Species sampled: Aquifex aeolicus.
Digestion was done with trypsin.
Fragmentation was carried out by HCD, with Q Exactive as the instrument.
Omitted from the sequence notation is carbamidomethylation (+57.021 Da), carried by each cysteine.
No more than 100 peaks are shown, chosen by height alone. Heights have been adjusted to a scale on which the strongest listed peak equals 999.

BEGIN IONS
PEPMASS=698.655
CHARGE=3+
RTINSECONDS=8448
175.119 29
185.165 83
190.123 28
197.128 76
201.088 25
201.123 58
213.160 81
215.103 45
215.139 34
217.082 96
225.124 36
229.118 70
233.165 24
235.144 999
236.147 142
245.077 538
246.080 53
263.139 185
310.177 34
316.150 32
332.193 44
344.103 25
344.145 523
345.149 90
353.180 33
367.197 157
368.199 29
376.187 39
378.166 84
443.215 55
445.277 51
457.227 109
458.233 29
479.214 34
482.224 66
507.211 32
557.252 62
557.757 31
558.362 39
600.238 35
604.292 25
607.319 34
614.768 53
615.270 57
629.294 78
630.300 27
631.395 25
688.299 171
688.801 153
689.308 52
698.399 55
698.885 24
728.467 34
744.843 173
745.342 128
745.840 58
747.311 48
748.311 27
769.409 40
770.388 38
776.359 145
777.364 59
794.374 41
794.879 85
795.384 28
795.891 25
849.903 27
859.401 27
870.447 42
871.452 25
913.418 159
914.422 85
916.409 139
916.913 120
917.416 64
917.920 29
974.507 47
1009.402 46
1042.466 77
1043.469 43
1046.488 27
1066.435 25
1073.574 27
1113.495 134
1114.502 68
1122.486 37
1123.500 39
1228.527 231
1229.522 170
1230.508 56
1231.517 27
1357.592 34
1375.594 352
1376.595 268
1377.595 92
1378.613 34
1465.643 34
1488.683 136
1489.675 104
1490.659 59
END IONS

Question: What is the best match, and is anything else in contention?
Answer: YVDEVIFDAEHFFDGYK
Assignment confidence: 99%

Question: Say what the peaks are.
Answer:
  185.165 VI-CO internal
  201.088 AE internal
  201.123 EV-CO internal
  213.160 VI internal
  215.103 VD internal
  217.082 DE-CO internal
  229.118 EV internal
  235.144 a(2)
  236.147 a(2) iso1
  245.077 DE internal
  246.080 DE internal iso1
  263.139 b(2)
  310.177 y(2)
  344.145 VDE internal
  345.149 VDE internal iso1
  367.197 y(3)
  368.199 y(3) iso1
  376.187 IFD internal
  378.166 b(3)
  443.215 VDEV internal
  457.227 DEVI internal
  458.233 DEVI internal iso1
  479.214 a(4)
  482.224 y(4)
  507.211 b(4)
  557.252 y(9)++
  557.757 y(9)++ iso1
  614.768 y(10)++
  615.270 y(10)++ iso1
  629.294 y(5)
  630.300 y(5) iso1
  688.299 y(11)++
  688.801 y(11)++ iso1
  689.308 y(11)++ iso2
  744.843 y(12)++
  745.342 y(12)++ iso1
  745.840 y(12)++ iso2
  776.359 y(6)
  777.364 y(6) iso1
  794.374 y(13)++
  849.903 y(14)-H2O++
  913.418 y(7)
  914.422 y(7) iso1
  916.409 y(15)++
  916.913 y(15)++ iso1
  917.416 y(15)++ iso2
  917.920 y(15)++ iso3
  1042.466 y(8)
  1043.469 y(8) iso1
  1113.495 y(9)
  1114.502 y(9) iso1
  1228.527 y(10)
  1229.522 y(10) iso1
  1357.592 y(11)-H2O
  1375.594 y(11)
  1376.595 y(11) iso1
  1377.595 y(11) iso2
  1465.643 b(12)
  1488.683 y(12)
  1489.675 y(12) iso1

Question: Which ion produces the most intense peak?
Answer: m/z 235.144 represents a(2), namely the first 2 residues (YV), charge 1+, minus CO.

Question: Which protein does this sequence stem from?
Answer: (R)-citramalate synthase (cimA, O66682), residues 137 to 153.

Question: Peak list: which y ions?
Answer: y2, y3, y4, y5, y6, y7, y8, y9, y10, y11, y12, y13 and y15.